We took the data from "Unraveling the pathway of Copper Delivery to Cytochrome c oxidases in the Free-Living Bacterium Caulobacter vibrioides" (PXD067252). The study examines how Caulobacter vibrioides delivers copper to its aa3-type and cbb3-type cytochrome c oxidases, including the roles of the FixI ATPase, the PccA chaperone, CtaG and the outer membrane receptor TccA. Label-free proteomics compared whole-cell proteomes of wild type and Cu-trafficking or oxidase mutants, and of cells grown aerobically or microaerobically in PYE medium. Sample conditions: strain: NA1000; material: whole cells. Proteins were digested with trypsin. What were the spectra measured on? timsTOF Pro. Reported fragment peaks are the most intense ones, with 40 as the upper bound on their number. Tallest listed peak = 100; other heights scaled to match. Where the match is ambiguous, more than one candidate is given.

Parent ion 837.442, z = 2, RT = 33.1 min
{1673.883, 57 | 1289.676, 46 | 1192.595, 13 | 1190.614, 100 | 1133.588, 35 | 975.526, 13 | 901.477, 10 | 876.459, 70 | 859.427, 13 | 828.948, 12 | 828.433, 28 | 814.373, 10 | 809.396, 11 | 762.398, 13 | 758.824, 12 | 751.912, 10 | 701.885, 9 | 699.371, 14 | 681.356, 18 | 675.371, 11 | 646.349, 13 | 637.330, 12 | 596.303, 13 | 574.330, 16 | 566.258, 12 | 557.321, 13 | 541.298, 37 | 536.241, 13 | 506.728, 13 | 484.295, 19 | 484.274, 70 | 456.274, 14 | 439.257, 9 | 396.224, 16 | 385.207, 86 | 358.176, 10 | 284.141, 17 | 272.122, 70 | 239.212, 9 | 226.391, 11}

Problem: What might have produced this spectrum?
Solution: DGVLVGGTVNSTTQIGR, confident

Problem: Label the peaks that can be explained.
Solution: 272.12 [b3], 385.21 [b4], 484.27 [b5], 541.30 [b6], 574.33 [y5], 675.37 [y6], 681.36 [b8-H2O], 699.37 [b8], 701.89 [y14^2+], 762.40 [y7], 828.43 [parent-H2O^2+], 859.43 [y8-NH3], 876.46 [y8], 975.53 [y9], 1133.59 [y11], 1190.61 [y12], 1289.68 [y13], 1673.88 [parent]